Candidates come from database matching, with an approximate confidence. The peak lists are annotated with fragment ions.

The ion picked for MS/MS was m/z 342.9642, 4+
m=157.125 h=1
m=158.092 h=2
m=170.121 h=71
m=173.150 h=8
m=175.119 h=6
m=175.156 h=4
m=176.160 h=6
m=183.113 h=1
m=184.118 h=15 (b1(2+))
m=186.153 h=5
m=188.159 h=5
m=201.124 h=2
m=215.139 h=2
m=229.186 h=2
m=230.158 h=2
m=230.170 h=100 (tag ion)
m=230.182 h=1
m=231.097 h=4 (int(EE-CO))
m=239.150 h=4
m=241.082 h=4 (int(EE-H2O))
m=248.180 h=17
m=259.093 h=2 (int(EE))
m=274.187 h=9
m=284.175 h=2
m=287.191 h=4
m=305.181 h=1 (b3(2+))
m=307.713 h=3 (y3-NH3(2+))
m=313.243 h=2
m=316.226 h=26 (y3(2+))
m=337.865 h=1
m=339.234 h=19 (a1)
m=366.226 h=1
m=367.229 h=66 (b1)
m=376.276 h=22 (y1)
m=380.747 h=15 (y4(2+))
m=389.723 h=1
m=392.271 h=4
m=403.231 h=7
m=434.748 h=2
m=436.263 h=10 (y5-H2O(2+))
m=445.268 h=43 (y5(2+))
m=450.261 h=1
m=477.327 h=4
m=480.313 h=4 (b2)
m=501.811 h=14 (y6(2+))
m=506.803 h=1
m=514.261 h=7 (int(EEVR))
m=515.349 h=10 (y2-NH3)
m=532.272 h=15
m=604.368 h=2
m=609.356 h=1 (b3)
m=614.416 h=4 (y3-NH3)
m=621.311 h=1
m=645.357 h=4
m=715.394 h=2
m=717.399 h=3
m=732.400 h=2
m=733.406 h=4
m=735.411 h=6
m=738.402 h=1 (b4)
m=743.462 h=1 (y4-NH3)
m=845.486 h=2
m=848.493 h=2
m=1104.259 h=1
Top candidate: (+229.16)-HIEEVRK(+229.16) [0.99]
Formula: C55[13C]8H107N15[15N]2O16 | Precursor error: -1.0 ppm | Bonds covered: 5 of 6 | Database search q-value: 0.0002 | Protein's organism: Homo sapiens | Stretches of unproven order: V5-R6

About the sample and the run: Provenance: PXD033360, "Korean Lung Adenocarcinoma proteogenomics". Species sampled: Homo sapiens. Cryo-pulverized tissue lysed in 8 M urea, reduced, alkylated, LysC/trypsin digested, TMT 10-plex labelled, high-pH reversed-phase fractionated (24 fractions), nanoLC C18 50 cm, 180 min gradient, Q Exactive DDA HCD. Sample details: material: lung tissue; clinical group: never-smoker lung adenocarcinoma without EGFR or ALK alteration; extract: tryptic peptides, high-pH reversed-phase fraction, global proteome; fraction: 16. The proteins were cleaved with trypsin. These are HCD spectra acquired on Q Exactive.